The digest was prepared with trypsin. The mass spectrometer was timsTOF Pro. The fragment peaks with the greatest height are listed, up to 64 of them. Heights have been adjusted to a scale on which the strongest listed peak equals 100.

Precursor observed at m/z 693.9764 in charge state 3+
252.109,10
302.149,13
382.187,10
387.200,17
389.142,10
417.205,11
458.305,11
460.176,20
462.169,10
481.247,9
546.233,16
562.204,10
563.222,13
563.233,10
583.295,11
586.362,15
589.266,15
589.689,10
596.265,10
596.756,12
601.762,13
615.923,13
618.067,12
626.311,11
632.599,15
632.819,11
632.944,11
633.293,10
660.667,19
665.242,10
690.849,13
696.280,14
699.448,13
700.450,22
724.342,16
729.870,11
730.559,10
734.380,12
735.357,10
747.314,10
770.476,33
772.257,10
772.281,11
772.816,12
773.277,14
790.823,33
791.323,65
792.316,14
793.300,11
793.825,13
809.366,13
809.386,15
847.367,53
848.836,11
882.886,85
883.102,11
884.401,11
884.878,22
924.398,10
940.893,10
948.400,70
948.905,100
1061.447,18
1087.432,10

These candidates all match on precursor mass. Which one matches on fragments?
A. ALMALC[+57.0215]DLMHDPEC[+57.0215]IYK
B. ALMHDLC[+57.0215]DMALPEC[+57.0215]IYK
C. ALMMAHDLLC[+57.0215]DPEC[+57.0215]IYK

Best fit: A
Series b and y, matched ions: 9 for A, 5 for B and 5 for C.

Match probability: 0.99
Peak labels: 382.187 (internal-LMH), 387.200 (b(4)), 583.295 (y(4)), 596.756 (y(9)²⁺), 790.823 (y(12)²⁺), 809.386 (y(6)), 847.367 (y(13)²⁺), 882.886 (y(14)²⁺), 924.398 (y(7)), 948.400 (y(15)²⁺), 948.905 (y(15)²⁺+i), 1061.447 (y(8))